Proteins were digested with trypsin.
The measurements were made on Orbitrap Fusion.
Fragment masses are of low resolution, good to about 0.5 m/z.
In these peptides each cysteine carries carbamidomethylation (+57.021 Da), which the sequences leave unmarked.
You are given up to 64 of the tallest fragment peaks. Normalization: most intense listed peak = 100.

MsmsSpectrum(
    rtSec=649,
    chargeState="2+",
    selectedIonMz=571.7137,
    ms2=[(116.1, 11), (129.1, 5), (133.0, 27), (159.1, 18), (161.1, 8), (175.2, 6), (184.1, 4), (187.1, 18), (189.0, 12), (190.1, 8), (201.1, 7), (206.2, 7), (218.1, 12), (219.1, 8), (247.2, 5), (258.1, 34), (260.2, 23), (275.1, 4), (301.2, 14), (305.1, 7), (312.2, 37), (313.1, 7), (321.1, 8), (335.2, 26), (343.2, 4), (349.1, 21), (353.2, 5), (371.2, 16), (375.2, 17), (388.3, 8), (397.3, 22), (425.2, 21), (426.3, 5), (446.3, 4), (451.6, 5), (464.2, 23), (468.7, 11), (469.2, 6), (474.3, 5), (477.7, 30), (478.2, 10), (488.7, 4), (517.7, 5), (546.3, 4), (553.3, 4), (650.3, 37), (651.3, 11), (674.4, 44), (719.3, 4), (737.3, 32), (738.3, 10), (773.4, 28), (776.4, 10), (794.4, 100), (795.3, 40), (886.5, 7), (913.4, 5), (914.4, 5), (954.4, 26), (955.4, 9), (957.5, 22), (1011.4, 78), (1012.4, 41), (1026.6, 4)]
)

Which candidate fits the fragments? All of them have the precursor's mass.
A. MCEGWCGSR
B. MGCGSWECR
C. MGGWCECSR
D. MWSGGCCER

Pick B, MGCGSWECR. b and y ion matches: 4 for A, 12 for B, 5 for C and 5 for D.

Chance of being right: 99%
Fragment assignments: 159.1: imm W, 161.1: a_2, 175.2: y_1, 189.0: b_2, 321.1: a_3, 335.2: y_2, 349.1: b_3, 388.3: b_4-18, 464.2: y_3, 468.7: y_7-18(2+), 477.7: y_7(2+), 650.3: y_4, 651.3: y_4 M+1, 719.3: y_5-18, 737.3: y_5, 738.3: y_5 M+1, 776.4: y_6-18, 794.4: y_6, 795.3: y_6 M+1, 954.4: y_7, 955.4: y_7 M+1, 1011.4: y_8, 1012.4: y_8 M+1